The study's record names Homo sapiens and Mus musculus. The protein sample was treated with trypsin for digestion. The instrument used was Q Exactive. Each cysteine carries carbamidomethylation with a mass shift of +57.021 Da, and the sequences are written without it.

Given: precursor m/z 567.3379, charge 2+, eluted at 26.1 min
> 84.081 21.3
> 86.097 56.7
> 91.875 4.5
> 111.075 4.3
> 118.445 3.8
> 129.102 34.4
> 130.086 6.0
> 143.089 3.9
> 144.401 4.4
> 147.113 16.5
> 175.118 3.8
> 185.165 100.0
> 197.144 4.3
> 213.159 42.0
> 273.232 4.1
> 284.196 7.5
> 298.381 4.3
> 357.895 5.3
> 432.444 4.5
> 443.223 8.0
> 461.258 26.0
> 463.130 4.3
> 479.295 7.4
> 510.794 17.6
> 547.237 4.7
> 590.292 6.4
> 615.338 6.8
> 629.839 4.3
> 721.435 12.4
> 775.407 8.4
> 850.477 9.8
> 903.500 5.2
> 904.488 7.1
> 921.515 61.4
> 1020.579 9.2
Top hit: LVAENKFGKK (0.99)
Mods: none
Precursor mass error: +0.7 ppm
Cleavages seen: 6 of 9
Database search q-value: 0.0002
Protein match: Hydroxyacyl-coenzyme A dehydrogenase, mitochondrial (HADH, Q16836)
Residues: 296-305
Species: Homo sapiens
Fragment assignments: 185.165 [a2], 921.515 [y8], 86.097 [immonium L/I], 213.159 [b2], 129.102 [y1-H2O], 461.258 [y8++], 84.081 [immonium K-NH3], 510.794 [y9++], 147.113 [y1], 721.435 [y6], 850.477 [y7], 1020.579 [y9], 443.223 [int(AENK)], 284.196 [b3], 479.295 [y4], 904.488 [y8-NH3], 130.086 [y1-NH3], 903.500 [y8-H2O]